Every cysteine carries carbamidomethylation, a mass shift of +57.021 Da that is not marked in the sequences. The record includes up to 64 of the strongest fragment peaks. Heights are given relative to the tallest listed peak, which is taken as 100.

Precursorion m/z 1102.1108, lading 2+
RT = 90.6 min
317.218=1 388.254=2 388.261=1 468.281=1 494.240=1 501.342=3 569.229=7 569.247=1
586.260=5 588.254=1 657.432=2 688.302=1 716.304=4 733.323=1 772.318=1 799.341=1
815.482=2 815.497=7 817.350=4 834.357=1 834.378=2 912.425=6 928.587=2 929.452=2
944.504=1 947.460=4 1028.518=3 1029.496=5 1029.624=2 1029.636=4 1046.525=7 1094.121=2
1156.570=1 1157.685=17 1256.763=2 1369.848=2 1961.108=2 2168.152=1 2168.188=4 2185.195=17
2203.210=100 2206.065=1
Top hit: QNTNQFTLVGATIGTGVLAVAK
Confidence in the match: firm, 99%
Mods: none | Observed mass: 2202.207 Da | Cleavage: one end was not made by the enzyme | Stretches of unproven order: Q1-N2, T3-Q5, G10-A11, G14-T15, G16-V17, V20-K22
Explained peaks: 317.218 is y3; 388.254 is y4; 501.342 is y5; 569.229 is b5-17; 586.260 is b5; 657.432 is y7; 716.304 is b6-17; 733.323 is b6; 815.497 is y9; 817.350 is b7-17; 834.378 is b7; 928.587 is y10; 929.452 is b8-18; 947.460 is b8; 1028.518 is b9-18; 1029.496 is b9-17; 1029.636 is y11; 1046.525 is b9; 1156.570 is b11-18; 1157.685 is y13; 1256.763 is y14; 1369.848 is y15; 1961.108 is y20; 2203.210 is precursor

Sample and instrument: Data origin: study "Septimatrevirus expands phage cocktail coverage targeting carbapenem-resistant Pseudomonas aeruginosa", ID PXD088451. Proteins were proteolysed with trypsin. Spectra were acquired on timsTOF HT.